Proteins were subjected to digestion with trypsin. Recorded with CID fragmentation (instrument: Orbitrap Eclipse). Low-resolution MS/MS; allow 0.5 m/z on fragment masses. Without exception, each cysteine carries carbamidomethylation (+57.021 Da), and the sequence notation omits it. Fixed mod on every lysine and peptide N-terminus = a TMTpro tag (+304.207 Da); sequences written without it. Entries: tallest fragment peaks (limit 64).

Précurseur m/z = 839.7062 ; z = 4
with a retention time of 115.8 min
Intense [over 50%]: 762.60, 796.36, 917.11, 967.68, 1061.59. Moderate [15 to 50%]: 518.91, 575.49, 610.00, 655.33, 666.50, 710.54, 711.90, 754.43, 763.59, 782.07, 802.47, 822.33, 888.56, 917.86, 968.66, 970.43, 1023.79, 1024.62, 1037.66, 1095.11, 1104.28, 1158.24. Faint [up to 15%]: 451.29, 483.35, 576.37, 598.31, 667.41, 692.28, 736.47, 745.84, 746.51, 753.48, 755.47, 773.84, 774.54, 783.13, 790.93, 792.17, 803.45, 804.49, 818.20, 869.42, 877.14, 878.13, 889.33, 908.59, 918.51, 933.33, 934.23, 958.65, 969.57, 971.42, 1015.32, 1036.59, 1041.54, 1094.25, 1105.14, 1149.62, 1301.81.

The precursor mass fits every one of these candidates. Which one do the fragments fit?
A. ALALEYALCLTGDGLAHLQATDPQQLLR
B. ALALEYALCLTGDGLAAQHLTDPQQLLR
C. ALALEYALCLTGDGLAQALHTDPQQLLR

It is A, ALALEYALCLTGDGLAHLQATDPQQLLR. How many b and y ions does each candidate match? 20 for A, 16 for B and 16 for C.

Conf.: high, 99%
Fragment annotation: 754.43 = y6, 869.42 = y7, 970.43 = y8, 1041.54 = y9, 710.54 = y12++, 888.56 = y16++, 917.11 = y17++, 967.68 = y18++, 1023.79 = y19++, 1104.28 = y20++, 1036.59 = b7, 518.91 = b7++, 1149.62 = b8, 575.49 = b8++, 762.60 = b11++, 877.14 = b14++, 1037.66 = b17++, 1094.25 = b18++, 1158.24 = b19++, 1301.81 = b22++, 655.33 = b4-H2O or b9++, 736.47 = y6-H2O or y20+++, 802.47 = b5 or y14++, 755.47 = y6 isotope, 971.42 = y8 isotope